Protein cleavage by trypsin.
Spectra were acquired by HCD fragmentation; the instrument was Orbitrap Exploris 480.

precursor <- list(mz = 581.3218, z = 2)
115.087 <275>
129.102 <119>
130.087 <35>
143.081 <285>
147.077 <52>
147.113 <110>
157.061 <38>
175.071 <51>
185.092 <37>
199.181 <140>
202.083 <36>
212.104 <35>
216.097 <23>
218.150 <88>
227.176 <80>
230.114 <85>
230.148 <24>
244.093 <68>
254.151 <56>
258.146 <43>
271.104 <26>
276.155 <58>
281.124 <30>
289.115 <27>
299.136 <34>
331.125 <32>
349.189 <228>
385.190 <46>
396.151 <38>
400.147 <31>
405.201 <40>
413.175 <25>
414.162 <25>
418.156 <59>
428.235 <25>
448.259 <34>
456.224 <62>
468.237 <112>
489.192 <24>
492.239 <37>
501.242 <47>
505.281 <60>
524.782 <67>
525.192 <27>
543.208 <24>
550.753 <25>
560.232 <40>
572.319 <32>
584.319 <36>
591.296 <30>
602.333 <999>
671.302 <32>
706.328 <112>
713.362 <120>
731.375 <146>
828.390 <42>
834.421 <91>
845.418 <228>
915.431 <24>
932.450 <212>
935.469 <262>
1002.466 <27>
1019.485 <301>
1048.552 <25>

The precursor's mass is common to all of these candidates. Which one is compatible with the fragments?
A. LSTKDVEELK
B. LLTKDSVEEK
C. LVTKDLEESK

B. Compare the matched b and y ions: 3 for A, 11 for B and 4 for C.

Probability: 0.99
Assigned peaks:
  147.11 y1
  276.16 y2
  405.20 y3
  591.30 y5
  706.33 y6
  834.42 y7
  935.47 y8
  468.24 y8^2
  1048.55 y9
  524.78 y9^2
  227.18 b2
  129.10 y1-H2O
  130.09 y1-NH3
  258.15 y2-H2O
  199.18 a2
  572.32 prec-H2O^2
Further peaks fit a co-eluting peptide: AASSNEPGVMAK, 2+, precursor 581.28. Ions: b2 143.08, y2 218.15, b3 230.11, y3 349.19, y4 448.26, y5 505.28, b6 560.23, y6 602.33, y7 731.38, y8 845.42, y9 932.45, y10 1019.49